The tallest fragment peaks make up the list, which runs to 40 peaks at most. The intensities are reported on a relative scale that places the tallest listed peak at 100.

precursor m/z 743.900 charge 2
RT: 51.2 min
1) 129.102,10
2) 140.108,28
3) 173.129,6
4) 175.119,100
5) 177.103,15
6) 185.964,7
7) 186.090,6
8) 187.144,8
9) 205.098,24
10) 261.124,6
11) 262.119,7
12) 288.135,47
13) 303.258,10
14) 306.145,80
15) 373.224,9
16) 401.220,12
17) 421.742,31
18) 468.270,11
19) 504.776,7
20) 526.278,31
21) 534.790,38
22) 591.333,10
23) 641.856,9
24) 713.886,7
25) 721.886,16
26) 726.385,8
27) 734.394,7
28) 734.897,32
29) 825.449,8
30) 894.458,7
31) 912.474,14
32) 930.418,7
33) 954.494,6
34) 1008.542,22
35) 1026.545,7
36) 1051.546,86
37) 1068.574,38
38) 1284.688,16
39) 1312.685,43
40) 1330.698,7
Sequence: GFTIPEAFRGVHR
Probability correct: 0.99
Other contenders: -
Modifications: none
Molecular formula: C68H103N21O17
Theoretical neutral mass: 1485.7841 Da
Bond coverage: 6 of 12
Protein: Chloride intracellular channel protein 1 (CLIC1, O00299)
Location: 196-208
Protein's organism: Homo sapiens
Ions assigned: 175.119 y(1), 468.270 y(4), 421.742 y(7) 2+, 1068.574 y(9), 534.790 y(9) 2+, 591.333 y(10) 2+, 641.856 y(11) 2+, 205.098 b(2), 306.145 b(3), 1312.685 b(12), 825.449 y(7)-NH3, 954.494 y(8)-NH3, 1051.546 y(9)-NH3, 526.278 y(9)-NH3 2+, 288.135 b(3)-H2O, 401.220 b(4)-H2O, 177.103 a(2), 1284.688 a(12), 734.897 parent-H2O 2+

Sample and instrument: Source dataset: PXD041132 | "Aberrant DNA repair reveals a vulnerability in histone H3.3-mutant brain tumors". Taxon: Homo sapiens. Sample details: strain: U2OS; material: cells (histone gel bands from total extract). Cleaved with trypsin. MS instrument: Q Exactive HF | fragmentation: HCD.